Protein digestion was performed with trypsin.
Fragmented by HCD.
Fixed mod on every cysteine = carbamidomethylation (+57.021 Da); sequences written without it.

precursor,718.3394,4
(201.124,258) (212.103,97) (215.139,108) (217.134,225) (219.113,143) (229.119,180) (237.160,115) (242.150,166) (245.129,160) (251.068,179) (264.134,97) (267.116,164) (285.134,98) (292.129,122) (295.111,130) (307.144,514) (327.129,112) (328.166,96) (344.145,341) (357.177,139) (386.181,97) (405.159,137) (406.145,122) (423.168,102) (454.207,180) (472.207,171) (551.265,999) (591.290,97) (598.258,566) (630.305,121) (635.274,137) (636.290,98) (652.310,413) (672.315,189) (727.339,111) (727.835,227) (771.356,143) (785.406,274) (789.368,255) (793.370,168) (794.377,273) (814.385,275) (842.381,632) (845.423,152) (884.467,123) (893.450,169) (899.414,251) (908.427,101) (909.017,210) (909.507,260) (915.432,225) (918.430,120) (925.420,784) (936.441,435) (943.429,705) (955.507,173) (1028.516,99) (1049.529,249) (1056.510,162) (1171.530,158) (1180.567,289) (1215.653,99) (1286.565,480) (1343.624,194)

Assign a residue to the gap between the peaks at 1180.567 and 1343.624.
The peaks are 163.057 apart, matching tyrosine (Y) with residue mass 163.063.

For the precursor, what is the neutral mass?
In daltons, 2869.328, from (m/z − 1.00728) × 4.

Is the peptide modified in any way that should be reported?
Yes, the peptide carries cyclisation to pyroglutamate on the N-terminus.

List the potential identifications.
#1 [-17.0265]-QAGSDRPFTLDDLQYMIFHTPFCK - secure, 99%

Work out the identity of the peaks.
307.144 = y2, 454.207 = y3, 551.265 = y4, 652.310 = y5, 789.368 = y6, 936.441 = y7, 1049.529 = y8, 1180.567 = y9, 1343.624 = y10, 672.315 = y10++, 327.129 = b4, 598.258 = b6, 842.381 = b8, 943.429 = b9, 1056.510 = b10, 1171.530 = b11, 1286.565 = b12, 771.356 = y6-H2O, 386.181 = y6-H2O++, 918.430 = y7-H2O, 727.339 = y11-H2O++, 727.835 = y11-NH3++, 899.414 = y14-NH3++, 925.420 = b9-H2O, 212.103 = a3, 814.385 = a8, 915.432 = a9, 1028.516 = a10, 201.124 = internal LD-CO, 215.139 = internal TL, 217.134 = internal PF-CO, 229.119 = internal LD, 242.150 = internal LQ, 245.129 = internal PF, 264.134 = internal QY-CO, 267.116 = internal YM-CO, 285.134 = internal FH, 292.129 = internal QY, 295.111 = internal YM, 344.145 = internal LDD, 357.177 = internal DLQ, 405.159 = internal PFC, 423.168 = internal QYM, 472.207 = internal DDLQ

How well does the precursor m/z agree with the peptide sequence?
That is an error of +2.8 ppm, since the calculated m/z is 718.3374.